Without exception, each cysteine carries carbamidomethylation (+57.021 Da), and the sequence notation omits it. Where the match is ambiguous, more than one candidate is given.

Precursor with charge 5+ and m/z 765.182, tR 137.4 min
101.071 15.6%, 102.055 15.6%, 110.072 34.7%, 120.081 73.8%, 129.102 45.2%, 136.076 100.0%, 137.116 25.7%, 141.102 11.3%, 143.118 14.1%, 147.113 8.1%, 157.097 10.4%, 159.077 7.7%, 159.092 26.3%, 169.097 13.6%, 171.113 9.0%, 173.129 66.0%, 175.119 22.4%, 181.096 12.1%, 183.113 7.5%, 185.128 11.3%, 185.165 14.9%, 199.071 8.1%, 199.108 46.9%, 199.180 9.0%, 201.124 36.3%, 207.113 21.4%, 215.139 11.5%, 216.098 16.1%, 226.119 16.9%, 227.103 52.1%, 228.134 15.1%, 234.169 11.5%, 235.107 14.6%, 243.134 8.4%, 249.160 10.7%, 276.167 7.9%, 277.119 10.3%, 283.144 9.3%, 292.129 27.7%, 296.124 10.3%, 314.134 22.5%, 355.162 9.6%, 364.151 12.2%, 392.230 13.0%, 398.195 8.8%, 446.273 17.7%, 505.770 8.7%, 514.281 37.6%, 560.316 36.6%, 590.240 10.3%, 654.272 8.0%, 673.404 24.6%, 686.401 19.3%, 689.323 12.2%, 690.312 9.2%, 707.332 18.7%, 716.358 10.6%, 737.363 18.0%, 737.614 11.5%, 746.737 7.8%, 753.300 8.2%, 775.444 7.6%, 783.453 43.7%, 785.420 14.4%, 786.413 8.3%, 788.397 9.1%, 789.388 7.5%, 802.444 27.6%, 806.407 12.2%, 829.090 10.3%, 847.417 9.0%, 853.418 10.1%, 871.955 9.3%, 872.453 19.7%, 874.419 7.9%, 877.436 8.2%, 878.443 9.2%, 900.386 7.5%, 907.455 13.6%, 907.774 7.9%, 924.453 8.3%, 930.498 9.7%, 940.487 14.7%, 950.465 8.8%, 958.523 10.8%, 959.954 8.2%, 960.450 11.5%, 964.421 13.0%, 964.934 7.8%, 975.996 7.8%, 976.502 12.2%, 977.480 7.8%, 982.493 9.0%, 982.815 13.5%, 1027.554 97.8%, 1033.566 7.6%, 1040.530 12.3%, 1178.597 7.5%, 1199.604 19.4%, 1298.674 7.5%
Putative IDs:
  SLYQSAGVAPESFEYIEAHGTGTKVGDPQELNGITR 99%
Monoisotopic mass: 3820.8544 Da | Intensity explained: 71% | From protein: Fatty acid synthase (FASN, P49327) | Protein positions: 275-310 | Measured neutral mass: 3820.874 Da | Order not shown by the fragments: S1-L2, Y3-G7, P10-F13, Y15-I16, G20-K24, G26-D27, G33-I34
Annotated peaks: Q immonium = 101.071; E immonium = 102.055; H immonium = 110.072; F immonium = 120.081; GV-CO internal = 129.102; Y immonium = 136.076; AP-CO internal = 141.102; VA-CO internal = 143.118; GV internal = 157.097; SA internal = 159.077; AP internal = 169.097; VA internal = 171.113; a2 = 173.129; y1 = 175.119; b2-H2O = 183.113; PE-CO internal = 199.108; b2 = 201.124; SF-CO internal = 207.113; IT internal = 215.139; QS internal = 216.098; PQ internal = 226.119; PE internal = 227.103; LN internal = 228.134; SF internal = 235.107; IE internal = 243.134; y2 = 276.167; FE internal = 277.119; YQ internal = 292.129; PES-H2O internal = 296.124; PES internal = 314.134; PQE internal = 355.162; ESF internal = 364.151; y4 = 446.273; y9-NH3²⁺ = 505.770; y9²⁺ = 514.281; y5 = 560.316; y6 = 673.404; b7-H2O = 689.323; b7-NH3 = 690.312; b7 = 707.332; y7-NH3 = 785.420; b8-H2O = 788.397; y7 = 802.444; b8 = 806.407; y23³⁺ = 829.090; y17²⁺ = 871.955; b9 = 877.436; b9 13C = 878.443; y8 = 930.498; y18²⁺ = 940.487; y19²⁺ = 975.996; y19²⁺ 13C = 976.502; y9 = 1027.554; y20²⁺ = 1040.530; y22²⁺ = 1178.597; y11 = 1199.604; y12 = 1298.674

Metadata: Biological source: Homo sapiens. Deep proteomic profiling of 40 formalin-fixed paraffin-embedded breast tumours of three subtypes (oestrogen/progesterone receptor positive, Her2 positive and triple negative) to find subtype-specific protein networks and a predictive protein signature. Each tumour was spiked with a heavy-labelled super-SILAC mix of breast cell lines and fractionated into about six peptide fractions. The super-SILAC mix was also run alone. Recorded for this sample: material: breast tumour tissue (FFPE) spiked with super-SILAC mix. Cleaved with trypsin. Fragmentation type: HCD.